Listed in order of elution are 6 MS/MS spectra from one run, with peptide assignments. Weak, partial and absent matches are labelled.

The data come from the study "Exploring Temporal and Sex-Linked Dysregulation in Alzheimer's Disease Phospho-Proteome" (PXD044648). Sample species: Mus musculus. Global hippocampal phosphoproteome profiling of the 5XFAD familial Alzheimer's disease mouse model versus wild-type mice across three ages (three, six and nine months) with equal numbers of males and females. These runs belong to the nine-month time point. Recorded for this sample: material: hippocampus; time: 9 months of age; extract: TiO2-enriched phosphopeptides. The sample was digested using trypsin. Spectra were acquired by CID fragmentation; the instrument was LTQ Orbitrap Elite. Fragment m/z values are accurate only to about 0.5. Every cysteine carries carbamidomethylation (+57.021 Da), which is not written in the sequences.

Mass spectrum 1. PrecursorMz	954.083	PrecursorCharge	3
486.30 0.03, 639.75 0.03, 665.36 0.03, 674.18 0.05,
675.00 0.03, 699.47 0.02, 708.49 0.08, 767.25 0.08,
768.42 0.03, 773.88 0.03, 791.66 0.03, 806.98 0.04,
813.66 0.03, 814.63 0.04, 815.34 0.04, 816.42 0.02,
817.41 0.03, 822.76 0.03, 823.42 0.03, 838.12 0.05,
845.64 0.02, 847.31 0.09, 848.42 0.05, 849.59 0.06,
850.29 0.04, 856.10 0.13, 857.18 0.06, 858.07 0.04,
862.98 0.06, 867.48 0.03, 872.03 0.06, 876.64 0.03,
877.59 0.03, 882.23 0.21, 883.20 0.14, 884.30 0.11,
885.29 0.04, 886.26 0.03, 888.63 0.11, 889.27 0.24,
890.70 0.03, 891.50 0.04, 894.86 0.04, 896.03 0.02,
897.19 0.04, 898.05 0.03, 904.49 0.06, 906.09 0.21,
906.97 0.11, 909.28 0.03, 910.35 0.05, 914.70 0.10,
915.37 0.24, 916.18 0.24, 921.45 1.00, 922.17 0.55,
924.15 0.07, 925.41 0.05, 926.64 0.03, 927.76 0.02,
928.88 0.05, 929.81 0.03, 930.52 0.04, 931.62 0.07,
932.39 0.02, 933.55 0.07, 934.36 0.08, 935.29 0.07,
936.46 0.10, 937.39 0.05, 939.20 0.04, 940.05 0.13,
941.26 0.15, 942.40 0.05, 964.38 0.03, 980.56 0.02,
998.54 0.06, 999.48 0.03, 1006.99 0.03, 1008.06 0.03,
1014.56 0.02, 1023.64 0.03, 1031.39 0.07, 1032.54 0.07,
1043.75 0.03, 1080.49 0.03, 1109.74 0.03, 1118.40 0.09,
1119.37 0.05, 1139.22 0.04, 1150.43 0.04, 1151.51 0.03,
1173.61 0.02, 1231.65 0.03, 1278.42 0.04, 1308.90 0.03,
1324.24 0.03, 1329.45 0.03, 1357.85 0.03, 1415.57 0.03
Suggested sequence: DVSDERLS[+79.9663]PAKS[+79.9663]PSLSPS[+79.9663]PPSPIEK - tentative, 45% / DVSDERLS[+79.9663]PAKS[+79.9663]PSLSPSPPS[+79.9663]PIEK - doubtful, 35% / DVS[+79.9663]DERLSPAKS[+79.9663]PSLSPS[+79.9663]PPSPIEK - doubtful, 5%
The site of the modification is ambiguous.
Explained peaks for the leading candidate:
* 486.30 = y4
* 708.49 = y13^2
* 767.25 = y7
* 768.42 = y7+i
* 822.76 = b15-H3PO4^2
* 847.31 = y15-NH3^2 or y15-H2O^2
* 856.10 = y15^2
* 914.70 = b17-H3PO4^2
* 921.45 = precursor-H3PO4^3
* 933.55 = y9-H3PO4
* 934.36 = y8
* 940.05 = y17^2
* 998.54 = b18-H3PO4^2
* 1031.39 = y9
* 1118.40 = y10
* 1119.37 = y10+i
* 1150.43 = b10
* 1151.51 = b10+i
* 1278.42 = b11
* 1415.57 = y13

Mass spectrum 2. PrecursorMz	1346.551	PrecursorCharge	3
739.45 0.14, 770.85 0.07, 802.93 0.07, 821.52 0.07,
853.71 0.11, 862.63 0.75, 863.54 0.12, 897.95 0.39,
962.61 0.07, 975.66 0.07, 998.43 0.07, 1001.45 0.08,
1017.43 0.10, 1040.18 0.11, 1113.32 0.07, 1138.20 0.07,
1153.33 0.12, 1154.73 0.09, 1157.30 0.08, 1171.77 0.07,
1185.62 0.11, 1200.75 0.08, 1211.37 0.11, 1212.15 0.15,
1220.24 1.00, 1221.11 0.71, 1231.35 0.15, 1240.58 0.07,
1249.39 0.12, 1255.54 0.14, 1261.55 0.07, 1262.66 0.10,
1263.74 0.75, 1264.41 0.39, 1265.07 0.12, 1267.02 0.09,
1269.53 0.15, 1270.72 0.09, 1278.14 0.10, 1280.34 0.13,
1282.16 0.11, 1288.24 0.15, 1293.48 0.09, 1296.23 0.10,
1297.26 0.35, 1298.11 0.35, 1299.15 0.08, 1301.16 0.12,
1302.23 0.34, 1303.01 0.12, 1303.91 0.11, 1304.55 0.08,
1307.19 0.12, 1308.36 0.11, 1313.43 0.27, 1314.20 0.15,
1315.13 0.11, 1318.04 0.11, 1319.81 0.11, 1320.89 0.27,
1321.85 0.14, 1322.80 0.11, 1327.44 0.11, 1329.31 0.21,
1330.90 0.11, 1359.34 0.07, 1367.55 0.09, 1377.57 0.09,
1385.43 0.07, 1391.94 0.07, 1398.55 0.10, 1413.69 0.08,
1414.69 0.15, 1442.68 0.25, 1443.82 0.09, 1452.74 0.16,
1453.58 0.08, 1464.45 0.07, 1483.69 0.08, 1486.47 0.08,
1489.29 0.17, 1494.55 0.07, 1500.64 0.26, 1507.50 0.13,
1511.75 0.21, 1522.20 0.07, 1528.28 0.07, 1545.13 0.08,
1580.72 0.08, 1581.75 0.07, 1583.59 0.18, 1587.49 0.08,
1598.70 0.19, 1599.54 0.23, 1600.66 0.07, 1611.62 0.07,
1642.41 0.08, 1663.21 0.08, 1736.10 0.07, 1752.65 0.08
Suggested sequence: AASGITNQMS[+79.9663]IDELSPCEEEAPSSPAEDEHNQN[+0.9840]GNLD - doubtful, 25% / AAS[+79.9663]GITNQMSIDELSPCEEEAPSSPAEDEHNQNGNLD with an M+1 precursor - doubtful, 20% / AASGIT[+79.9663]NQMSIDELSPCEEEAPSSPAEDEHNQNGNLD with an M+1 precursor - doubtful, 15% / AASGITNQMS[+79.9663]IDELSPCEEEAPSSPAEDEHNQNGNLD with an M+1 precursor - doubtful, 15%
Explained peaks for the leading candidate:
* 770.85 = y14^2
* 1157.30 = b22-H3PO4^2 or b21^2
* 1200.75 = b23-H3PO4^2
* 1220.24 = y22^2
* 1240.58 = b23-H2O^2
* 1263.74 = y23^2
* 1269.53 = b12
* 1270.72 = b12+i
* 1320.89 = y24^2
* 1398.55 = b13
* 1413.69 = b14-H3PO4
* 1442.68 = y26^2
* 1494.55 = b14-NH3
* 1500.64 = b15-H3PO4
* 1511.75 = b14
* 1580.72 = b15-H2O
* 1598.70 = b15

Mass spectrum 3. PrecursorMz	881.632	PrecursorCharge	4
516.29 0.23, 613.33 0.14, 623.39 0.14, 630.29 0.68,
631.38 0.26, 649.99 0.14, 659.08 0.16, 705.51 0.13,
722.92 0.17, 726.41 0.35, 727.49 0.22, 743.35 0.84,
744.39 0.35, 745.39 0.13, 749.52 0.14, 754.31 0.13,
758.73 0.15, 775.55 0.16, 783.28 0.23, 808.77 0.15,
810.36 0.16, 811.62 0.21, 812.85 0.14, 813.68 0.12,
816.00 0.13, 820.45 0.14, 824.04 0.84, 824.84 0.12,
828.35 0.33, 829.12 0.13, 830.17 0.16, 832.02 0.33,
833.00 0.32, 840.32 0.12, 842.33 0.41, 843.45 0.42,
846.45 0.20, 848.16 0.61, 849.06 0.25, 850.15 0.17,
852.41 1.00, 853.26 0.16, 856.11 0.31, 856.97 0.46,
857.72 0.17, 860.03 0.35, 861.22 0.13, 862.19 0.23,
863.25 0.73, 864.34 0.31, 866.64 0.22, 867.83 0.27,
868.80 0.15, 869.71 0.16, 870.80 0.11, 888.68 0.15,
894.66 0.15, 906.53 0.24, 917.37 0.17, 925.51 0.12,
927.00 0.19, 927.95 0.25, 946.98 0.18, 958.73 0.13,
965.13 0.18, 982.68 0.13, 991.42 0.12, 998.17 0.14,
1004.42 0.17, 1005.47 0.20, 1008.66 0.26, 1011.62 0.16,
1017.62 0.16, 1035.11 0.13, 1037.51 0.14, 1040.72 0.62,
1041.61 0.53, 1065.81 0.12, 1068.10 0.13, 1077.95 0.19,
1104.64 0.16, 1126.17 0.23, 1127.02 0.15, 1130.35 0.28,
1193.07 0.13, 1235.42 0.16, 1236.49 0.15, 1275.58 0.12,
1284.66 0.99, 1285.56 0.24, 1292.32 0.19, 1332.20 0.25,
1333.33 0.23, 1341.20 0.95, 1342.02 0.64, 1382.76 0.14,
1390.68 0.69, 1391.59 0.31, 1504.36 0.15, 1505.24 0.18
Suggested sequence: KSPDLGEYDPLTQADS[+79.9663]DES[+79.9663]EDDLVLNLQQK with an M+1 precursor - tentative, 55% / KSPDLGEYDPLT[+79.9663]QADSDES[+79.9663]EDDLVLNLQQK with an M+1 precursor - doubtful, 10% / KS[+79.9663]PDLGEYDPLTQADSDES[+79.9663]EDDLVLNLQQK with an M+1 precursor - doubtful, 10%
The site of the modification is ambiguous.
Explained peaks for the leading candidate:
* 516.29 = y4
* 630.29 = y5
* 631.38 = y5+i
* 722.92 = b13^2
* 743.35 = y6
* 744.39 = y6+i
* 816.00 = b15^2
* 842.33 = y7
* 856.97 = precursor-H3PO4^4
* 946.98 = y15^2
* 1004.42 = y16^2
* 1005.47 = b9
* 1235.42 = b22-H3PO4^2
* 1284.66 = b22^2
* 1341.20 = b23^2
* 1390.68 = b24^2
* 1504.36 = b26^2

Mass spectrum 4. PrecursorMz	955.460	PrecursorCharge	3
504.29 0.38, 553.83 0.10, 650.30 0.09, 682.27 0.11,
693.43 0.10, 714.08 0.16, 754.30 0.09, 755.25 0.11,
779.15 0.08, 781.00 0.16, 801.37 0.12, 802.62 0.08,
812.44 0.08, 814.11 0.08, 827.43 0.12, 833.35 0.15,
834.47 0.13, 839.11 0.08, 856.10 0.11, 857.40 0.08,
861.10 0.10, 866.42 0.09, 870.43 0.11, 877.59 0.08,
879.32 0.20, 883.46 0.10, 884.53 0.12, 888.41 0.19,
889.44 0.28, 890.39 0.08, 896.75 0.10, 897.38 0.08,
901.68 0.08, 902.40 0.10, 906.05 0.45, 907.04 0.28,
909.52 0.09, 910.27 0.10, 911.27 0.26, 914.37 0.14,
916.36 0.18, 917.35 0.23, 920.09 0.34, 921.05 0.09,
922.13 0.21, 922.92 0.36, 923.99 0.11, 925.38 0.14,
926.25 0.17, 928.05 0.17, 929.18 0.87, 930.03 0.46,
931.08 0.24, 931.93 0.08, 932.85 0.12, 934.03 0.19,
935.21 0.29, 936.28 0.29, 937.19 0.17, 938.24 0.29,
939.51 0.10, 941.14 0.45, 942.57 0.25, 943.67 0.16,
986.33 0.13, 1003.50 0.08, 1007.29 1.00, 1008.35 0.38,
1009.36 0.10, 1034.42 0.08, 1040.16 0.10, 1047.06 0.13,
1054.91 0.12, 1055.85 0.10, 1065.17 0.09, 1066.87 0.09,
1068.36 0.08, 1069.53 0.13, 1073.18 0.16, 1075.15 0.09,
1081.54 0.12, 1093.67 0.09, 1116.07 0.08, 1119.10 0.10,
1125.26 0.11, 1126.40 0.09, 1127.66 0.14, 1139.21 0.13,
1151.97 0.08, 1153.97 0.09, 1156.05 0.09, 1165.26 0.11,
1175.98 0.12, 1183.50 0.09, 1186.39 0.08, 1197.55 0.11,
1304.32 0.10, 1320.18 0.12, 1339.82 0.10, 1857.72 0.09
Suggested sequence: EAEALLQSMGLTTDSPIVPPPMS[+79.9663]PSSK with an M+1 precursor - tentative, 45% / EAEALLQSMGLTTDSPIVPPPMSPS[+79.9663]SK with an M+1 precursor - doubtful, 15% / EAEALLQSMGLTTDSPIVPPPMSPSS[+79.9663]K with an M+1 precursor - doubtful, 15%
The site of the modification is ambiguous.
Explained peaks for the leading candidate:
* 504.29 = y9^2
* 755.25 = b7
* 812.44 = y8-H3PO4
* 861.10 = y16^2
* 909.52 = y9-H3PO4
* 910.27 = y8
* 917.35 = y17^2
* 920.09 = b18-H2O^2
* 922.92 = precursor-H3PO4^3
* 929.18 = b18^2
* 1007.29 = y9
* 1008.35 = y9+i
* 1054.91 = y20^2
* 1119.10 = y21^2

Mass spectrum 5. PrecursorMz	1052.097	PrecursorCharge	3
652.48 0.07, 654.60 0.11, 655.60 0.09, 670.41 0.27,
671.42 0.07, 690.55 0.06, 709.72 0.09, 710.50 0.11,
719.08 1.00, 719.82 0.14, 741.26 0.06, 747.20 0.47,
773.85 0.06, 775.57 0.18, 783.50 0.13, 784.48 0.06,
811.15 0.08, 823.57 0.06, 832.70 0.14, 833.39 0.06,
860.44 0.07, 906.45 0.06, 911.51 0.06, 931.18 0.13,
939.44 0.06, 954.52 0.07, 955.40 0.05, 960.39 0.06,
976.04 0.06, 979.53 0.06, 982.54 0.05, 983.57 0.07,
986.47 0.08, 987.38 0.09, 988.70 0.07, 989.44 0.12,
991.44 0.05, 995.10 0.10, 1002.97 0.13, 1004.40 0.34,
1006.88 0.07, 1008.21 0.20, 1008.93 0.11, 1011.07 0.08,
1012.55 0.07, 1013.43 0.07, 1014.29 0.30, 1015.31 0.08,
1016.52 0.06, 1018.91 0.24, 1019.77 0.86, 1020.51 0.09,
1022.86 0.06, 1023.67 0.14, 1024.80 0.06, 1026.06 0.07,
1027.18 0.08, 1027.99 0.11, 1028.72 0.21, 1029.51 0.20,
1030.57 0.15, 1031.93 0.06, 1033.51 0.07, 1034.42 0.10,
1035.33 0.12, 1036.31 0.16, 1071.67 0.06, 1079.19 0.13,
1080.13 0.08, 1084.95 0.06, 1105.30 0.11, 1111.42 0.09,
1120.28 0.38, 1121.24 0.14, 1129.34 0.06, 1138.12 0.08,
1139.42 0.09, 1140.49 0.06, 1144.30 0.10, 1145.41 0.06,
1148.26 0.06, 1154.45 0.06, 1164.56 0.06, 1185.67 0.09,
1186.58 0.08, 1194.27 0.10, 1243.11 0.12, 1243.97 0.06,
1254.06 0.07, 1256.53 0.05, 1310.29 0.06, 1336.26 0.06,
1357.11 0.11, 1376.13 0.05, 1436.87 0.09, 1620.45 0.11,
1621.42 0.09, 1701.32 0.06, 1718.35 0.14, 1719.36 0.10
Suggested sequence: CYDS[+79.9663]PPS[+79.9663]S[+79.9663]PEMNIPSLNNQLPVDAIR - tentative, 55% / CY[+79.9663]DS[+79.9663]PPSS[+79.9663]PEMNIPSLNNQLPVDAIR - doubtful, 20% / CY[+79.9663]DS[+79.9663]PPS[+79.9663]SPEMNIPSLNNQLPVDAIR - doubtful, 5%
The site of the modification is ambiguous.
Explained peaks for the leading candidate:
* 652.48 = y6-H2O
* 670.41 = y6
* 671.42 = y6+i
* 719.08 = y13^2
* 775.57 = y14^2
* 783.50 = y7
* 784.48 = y7+i
* 811.15 = b13-H3PO4^2
* 832.70 = y15^2
* 911.51 = y8
* 1008.21 = b16^2
* 1011.07 = y18^2
* 1019.77 = precursor-H3PO4^3
* 1036.31 = b8-H3PO4
* 1139.42 = y10
* 1140.49 = y10+i
* 1194.27 = b20-H3PO4^2
* 1243.11 = b20^2
* 1436.87 = y13
* 1620.45 = b13-H3PO4
* 1621.42 = b13-H3PO4+i
* 1718.35 = b13
* 1719.36 = b13+i

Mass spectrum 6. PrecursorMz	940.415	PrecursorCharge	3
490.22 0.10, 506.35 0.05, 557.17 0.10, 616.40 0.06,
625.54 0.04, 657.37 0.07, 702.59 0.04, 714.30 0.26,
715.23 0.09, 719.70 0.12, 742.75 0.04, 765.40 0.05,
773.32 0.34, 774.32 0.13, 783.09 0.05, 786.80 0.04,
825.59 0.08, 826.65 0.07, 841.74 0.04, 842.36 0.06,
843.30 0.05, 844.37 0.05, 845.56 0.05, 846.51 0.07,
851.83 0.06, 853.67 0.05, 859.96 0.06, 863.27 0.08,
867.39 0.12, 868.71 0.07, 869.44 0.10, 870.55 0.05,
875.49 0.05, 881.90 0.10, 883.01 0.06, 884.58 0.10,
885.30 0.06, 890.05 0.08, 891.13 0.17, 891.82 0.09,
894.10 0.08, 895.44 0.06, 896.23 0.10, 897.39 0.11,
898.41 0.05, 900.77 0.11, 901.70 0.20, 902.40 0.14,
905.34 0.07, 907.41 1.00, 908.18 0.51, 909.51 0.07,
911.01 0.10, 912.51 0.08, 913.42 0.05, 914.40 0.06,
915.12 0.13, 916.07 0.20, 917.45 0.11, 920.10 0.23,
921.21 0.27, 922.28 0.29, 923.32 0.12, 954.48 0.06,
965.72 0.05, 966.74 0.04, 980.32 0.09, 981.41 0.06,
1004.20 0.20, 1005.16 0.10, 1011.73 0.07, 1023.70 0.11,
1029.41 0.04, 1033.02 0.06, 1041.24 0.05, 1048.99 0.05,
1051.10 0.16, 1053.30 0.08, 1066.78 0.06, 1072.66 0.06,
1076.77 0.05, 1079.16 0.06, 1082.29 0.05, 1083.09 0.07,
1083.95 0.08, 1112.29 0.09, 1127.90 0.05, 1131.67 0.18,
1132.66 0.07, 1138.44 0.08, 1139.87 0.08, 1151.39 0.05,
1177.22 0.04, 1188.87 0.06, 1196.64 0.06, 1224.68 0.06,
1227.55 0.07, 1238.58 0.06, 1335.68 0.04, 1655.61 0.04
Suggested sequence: TDLLNPEEAEDQLADIAS[+79.9663]VGS[+79.9663]PFAR with an M+1 precursor - fairly confident, 95%
Chemical formula: C114H182N30O49P2 | Explained intensity: 30% | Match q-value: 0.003
Explained peaks:
* 490.22 = y4
* 557.17 = b5
* 657.37 = y5
* 714.30 = y6
* 765.40 = b7-H2O
* 869.44 = y16-H3PO4^2
* 884.58 = b16^2
* 907.41 = precursor-H3PO4^3
* 911.01 = b17-H2O^2
* 912.51 = b8
* 913.42 = b8+i
* 920.10 = b17^2
* 980.32 = y8
* 981.41 = y8+i
* 1004.20 = b19-H3PO4^2
* 1051.10 = y9
* 1112.29 = b10
* 1131.67 = y20^2
* 1227.55 = b11